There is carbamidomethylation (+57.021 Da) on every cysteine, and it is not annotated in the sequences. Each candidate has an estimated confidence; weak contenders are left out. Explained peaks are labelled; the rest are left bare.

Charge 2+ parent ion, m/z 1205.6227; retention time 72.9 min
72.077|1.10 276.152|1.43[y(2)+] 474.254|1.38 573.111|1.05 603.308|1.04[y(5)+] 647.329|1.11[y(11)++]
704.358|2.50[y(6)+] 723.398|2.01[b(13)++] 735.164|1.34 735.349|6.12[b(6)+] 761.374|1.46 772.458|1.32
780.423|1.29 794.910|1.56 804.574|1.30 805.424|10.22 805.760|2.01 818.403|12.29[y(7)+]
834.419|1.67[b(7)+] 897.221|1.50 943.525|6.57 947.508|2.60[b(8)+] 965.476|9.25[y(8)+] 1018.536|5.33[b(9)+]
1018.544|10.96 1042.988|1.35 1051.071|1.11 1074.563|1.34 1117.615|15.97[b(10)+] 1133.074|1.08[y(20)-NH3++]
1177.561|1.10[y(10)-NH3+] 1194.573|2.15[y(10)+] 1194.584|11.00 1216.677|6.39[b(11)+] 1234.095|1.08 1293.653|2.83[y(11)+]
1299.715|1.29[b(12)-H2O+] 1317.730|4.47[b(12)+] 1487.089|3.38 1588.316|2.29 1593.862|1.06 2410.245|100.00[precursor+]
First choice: KPTMNYVLAVVTQFNTNNVEK
Posterior probability: 0.99
Other possibilities: none found
Elemental formula: C107H172N28O33S; Monoisotopic mass: 2409.2362 Da; Intensity explained: 73%; Bonds covered: 12 of 20; Source protein: DNA/RNA-binding protein Alba (albA, A0A1N5TRA8); Position in protein: 13-33; Taxon: Cuniculiplasma divulgatum; Observed mass: 2409.231 Da

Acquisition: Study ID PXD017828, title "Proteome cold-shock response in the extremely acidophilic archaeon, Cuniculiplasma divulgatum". This one is from Cuniculiplasma divulgatum. Conditions of this sample: strain: S5 (JCM 30642T); material: cells; medium: modified DSMZ medium 88. The enzyme used for digestion was trypsin.